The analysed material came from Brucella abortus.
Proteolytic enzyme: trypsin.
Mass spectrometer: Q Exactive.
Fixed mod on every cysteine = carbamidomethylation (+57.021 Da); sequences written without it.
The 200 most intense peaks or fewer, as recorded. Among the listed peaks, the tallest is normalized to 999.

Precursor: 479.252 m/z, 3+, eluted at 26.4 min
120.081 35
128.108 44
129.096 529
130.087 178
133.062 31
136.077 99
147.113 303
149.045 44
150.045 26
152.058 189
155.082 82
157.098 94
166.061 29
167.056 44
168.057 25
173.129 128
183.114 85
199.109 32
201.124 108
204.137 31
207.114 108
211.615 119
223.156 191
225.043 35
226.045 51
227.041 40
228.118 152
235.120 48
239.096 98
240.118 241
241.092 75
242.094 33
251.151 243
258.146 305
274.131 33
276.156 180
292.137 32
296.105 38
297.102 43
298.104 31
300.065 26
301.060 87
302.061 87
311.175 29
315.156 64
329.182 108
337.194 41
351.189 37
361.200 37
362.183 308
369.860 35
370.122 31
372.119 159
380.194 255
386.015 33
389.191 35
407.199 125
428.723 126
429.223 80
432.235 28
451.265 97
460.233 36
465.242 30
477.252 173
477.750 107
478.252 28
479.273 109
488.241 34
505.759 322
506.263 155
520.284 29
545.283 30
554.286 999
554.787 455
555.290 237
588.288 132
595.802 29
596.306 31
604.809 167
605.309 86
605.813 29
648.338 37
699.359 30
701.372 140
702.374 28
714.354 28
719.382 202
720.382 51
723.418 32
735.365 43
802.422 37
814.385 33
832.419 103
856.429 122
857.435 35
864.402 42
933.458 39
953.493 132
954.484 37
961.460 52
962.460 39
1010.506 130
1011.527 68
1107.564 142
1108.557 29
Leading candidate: AGVTPGPHAQIMEK (prob. 99%)
Mods: none
Chemical formula: C62H102N18O19S
Calculated monoisotopic mass: 1434.7289 Da
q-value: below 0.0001
Neutral mass: 1434.734 Da
Order not shown by the fragments: A1-V3
Peak labels: {"130.087": "y1-NH3", "147.113": "y1", "155.082": "int(PG)", "157.098": "int(GV)", "173.129": "int(VT-CO)", "183.114": "int(VT-H2O)", "199.109": "int(TP)", "201.124": "int(VT)", "235.120": "int(PH)", "258.146": "y2-H2O", "276.156": "y2", "311.175": "b4-H2O", "329.182": "b4", "351.189": "y6-H2O 2+", "389.191": "y3-H2O", "407.199": "y3", "428.723": "y7 2+", "429.223": "y7 2+ isotope", "460.233": "int(PGPHA)", "465.242": "b6-H2O", "477.252": "y8 2+", "477.750": "y8 2+ isotope", "478.252": "y8 2+ 2nd isotope", "505.759": "y9 2+", "506.263": "y9 2+ isotope", "520.284": "y4", "545.283": "y10-H2O 2+", "554.286": "y10 2+", "554.787": "y10 2+ isotope", "555.290": "y10 2+ 2nd isotope", "588.288": "int(PGPHAQ)", "595.802": "y11-H2O 2+", "596.306": "y11-NH3 2+", "604.809": "y11 2+", "605.309": "y11 2+ isotope", "605.813": "y11 2+ 2nd isotope", "648.338": "y5", "699.359": "b8-H2O", "701.372": "y6-H2O", "702.374": "y6-H2O isotope", "719.382": "y6", "720.382": "y6 isotope", "856.429": "y7", "857.435": "y7 isotope", "953.493": "y8", "1010.506": "y9", "1011.527": "b11-H2O", "1107.564": "y10", "1108.557": "y10 isotope"}